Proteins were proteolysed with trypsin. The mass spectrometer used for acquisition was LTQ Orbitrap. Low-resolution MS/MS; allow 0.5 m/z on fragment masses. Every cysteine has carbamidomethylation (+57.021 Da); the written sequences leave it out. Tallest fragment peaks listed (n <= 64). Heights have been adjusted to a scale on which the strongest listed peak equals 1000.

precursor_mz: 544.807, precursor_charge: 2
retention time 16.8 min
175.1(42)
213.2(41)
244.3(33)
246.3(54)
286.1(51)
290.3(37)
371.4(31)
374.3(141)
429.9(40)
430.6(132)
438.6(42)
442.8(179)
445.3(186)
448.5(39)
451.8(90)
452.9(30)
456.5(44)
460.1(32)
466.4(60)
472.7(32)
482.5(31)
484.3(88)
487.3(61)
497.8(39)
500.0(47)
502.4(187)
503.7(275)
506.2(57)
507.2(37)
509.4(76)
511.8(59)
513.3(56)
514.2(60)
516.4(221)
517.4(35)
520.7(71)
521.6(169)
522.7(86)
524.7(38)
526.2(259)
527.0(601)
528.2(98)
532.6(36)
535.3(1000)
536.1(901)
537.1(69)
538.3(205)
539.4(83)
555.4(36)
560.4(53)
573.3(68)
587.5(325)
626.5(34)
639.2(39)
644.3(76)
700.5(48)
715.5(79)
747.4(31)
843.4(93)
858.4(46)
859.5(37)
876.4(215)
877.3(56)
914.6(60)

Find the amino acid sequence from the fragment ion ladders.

The precursor appears at m/z 544.807 with charge 2+; its neutral mass is 1087.599 Da.

y ions: C-terminus first, starting mass water plus a proton (19.018):
y2 246.3: +227.3 = a gap, perhaps A + R, or K/Q + V, or L/I + N
y3 374.3: +128.0 = K/Q
y4 445.3: +71.0 = A
y5 516.4: +71.1 = A
y6 587.5: +71.1 = A
y7 700.5: +113.0 = L/I
The whole peptide (MH+) lies 388.1 above the last y ion, matching a gap of unknown composition

The b-ion series, read from the N-terminus, with a start of 1.007 (one proton):
b? 502.4: +501.4 = a gap of unknown composition
b? 573.3: +70.9 = A
b? 715.5: +142.2 = perhaps A + A
b? 843.4: +127.9 = K/Q
b? 914.6: +71.2 = A
Last b -> MH+ - H2O (whole peptide): 156.0 = R

Together the steps give [gap 388.1]LAAA(K/Q)AR, with each open stretch written as its mass. L = Leu or Ile.

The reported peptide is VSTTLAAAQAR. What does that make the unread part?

Gap 388.1 -> VSTT (388.196)
Total: 1087.599 Da calculated, 1087.599 Da from the precursor.

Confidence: 99%
Interpreted peaks: 587.5: y6 | 516.4: y5 | 502.4: b5 | 445.3: y4 | 374.3: y3 | 843.4: b9 | 451.8: y9^2 | 484.3: b5-H2O | 715.5: b8 | 573.3: b6 | 914.6: b10 | 246.3: y2 | 700.5: y7 | 555.4: b6-H2O | 517.4: y5+i | 626.5: b7-H2O